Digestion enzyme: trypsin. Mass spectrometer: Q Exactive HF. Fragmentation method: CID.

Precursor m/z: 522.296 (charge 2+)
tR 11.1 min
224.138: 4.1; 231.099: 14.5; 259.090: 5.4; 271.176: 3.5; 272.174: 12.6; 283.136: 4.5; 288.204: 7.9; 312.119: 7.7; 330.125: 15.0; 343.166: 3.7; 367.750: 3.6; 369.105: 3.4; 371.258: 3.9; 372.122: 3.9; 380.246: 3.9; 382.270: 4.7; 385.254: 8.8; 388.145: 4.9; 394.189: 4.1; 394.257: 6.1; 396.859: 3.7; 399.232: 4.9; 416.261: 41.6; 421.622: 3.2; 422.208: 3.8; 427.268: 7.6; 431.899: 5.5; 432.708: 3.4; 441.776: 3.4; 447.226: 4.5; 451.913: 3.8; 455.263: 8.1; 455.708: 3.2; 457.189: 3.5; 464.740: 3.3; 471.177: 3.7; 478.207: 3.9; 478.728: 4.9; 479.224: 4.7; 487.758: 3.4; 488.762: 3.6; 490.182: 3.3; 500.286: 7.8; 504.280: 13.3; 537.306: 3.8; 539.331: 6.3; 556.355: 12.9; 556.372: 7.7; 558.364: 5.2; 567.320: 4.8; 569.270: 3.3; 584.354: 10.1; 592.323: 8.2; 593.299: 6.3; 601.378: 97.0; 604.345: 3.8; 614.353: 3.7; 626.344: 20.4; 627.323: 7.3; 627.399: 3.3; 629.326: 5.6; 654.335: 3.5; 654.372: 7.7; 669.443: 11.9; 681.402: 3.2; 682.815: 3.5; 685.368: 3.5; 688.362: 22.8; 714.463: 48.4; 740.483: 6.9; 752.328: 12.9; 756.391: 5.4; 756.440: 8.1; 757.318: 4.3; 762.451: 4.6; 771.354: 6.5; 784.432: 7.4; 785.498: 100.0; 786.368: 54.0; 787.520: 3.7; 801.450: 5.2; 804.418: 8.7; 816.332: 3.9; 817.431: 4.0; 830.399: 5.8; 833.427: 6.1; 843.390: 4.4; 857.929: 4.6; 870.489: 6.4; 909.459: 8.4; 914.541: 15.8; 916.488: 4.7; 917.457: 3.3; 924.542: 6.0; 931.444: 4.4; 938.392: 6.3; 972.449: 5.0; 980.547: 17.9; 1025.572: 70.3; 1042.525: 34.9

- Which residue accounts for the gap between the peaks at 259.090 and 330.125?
  The difference is 71.035, which corresponds to alanine (A), residue mass 71.037.

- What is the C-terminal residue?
  Arginine, R.

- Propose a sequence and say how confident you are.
  1. EEAIK(+57.02)QLR: 90%

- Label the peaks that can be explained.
  231.099: a2, 259.090: b2, 271.176: y2-NH3, 288.204: y2, 312.119: b3-H2O, 330.125: b3, 399.232: y3-NH3, 416.261: y3, 427.268: internal-IK(+57.02)Q, 584.354: y4-NH3, 601.378: y4, 714.463: y5, 756.391: b6, 785.498: y6, 914.541: y7

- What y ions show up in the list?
  y2, y3, y4, y5, y6 and y7.

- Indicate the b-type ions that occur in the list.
  b2, b3 and b6.